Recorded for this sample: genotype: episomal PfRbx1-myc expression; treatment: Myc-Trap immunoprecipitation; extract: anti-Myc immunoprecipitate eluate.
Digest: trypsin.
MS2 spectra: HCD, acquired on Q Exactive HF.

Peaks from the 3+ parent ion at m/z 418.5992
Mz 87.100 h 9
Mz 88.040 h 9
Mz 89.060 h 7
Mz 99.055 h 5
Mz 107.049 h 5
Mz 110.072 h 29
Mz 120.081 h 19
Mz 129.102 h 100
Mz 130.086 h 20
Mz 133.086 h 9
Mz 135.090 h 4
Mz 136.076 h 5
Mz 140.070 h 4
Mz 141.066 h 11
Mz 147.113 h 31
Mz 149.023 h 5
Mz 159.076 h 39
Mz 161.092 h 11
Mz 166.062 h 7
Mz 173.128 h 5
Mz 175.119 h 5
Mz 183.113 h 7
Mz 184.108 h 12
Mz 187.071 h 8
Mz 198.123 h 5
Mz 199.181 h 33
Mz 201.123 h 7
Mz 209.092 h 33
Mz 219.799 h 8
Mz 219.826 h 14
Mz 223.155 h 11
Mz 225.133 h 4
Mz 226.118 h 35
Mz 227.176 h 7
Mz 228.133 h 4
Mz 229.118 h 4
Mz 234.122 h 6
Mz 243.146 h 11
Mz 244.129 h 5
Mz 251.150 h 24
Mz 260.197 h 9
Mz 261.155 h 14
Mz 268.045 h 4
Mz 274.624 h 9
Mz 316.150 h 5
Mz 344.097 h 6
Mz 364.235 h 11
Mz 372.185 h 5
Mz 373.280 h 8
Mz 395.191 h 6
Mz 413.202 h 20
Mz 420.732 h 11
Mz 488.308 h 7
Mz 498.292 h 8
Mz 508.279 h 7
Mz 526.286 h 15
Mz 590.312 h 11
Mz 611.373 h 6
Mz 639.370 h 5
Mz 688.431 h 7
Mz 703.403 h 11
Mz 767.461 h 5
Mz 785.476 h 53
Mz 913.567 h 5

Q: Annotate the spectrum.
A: 147.113 y1; 260.197 y2; 373.280 y3; 488.308 y4; 785.476 y7; 913.567 y8; 227.176 b2; 129.102 y1-H2O; 130.086 y1-NH3; 767.461 y7-H2O; 199.181 a2; 316.150 int(SLD); 413.202 int(PSLD); 526.286 int(PSLDL); 639.370 int(PSLDLL); 88.040 D immonium

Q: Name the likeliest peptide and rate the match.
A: LLNKPSLDLLK
Match probability: 99%
Competing matches: none

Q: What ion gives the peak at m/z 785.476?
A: It is y7 at m/z 785.476: the last 7 residues (PSLDLLK), charge 1+.

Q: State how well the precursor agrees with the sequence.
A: From the calculated m/z, 418.5991, an error of +0.2 ppm follows.

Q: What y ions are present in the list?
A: y1, y2, y3, y4, y7 and y8.

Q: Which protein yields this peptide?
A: Voltage-dependent anion-selective channel protein, putative (PF3D7_1432100, Q8ILE3), residues 6 to 16.